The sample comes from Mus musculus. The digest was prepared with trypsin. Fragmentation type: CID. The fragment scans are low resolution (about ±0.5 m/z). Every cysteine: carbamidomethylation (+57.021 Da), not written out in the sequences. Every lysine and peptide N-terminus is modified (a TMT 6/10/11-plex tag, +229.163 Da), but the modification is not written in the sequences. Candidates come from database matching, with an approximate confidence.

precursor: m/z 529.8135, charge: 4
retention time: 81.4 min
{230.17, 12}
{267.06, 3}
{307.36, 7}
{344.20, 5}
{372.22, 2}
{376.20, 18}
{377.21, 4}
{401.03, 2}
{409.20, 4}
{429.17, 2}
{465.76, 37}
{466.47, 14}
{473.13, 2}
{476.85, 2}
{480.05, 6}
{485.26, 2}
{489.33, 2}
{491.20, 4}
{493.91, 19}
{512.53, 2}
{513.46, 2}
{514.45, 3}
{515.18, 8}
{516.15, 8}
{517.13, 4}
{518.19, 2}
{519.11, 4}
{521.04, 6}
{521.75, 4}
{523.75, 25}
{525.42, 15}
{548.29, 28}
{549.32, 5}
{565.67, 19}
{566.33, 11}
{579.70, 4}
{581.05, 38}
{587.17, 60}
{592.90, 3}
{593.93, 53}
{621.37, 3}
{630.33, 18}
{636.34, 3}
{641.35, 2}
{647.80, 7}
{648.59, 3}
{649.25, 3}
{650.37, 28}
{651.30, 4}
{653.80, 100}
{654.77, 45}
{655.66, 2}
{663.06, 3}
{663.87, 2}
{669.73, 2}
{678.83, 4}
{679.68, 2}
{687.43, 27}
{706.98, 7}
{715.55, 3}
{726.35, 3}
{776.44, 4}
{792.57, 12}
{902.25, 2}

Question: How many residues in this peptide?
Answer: It contains 14 residues.

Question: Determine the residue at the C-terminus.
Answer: Lysine [K].

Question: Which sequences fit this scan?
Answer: FRPLNEAEILRGDK
Confidence: 99%

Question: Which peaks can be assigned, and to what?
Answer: y1 (376.20) | y6^2 (465.76) | y2 (491.20) | b6^2 (493.91) | b2-H2O (515.18) | b11^3 (523.75) | precursor-H2O^4 (525.42) | y3 (548.29) | y3 isotope (549.32) | y8^2 (565.67) | b13^3 or y13^3 (581.05) | b8^2 (593.93) | b3 or y9^2 (630.33) | b9^2 (650.37) | y10^2 or y4-NH3 (687.43) | b10^2 (706.98) | y12^2 (792.57)

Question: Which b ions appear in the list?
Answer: b6, b8, b9, b10 and b11.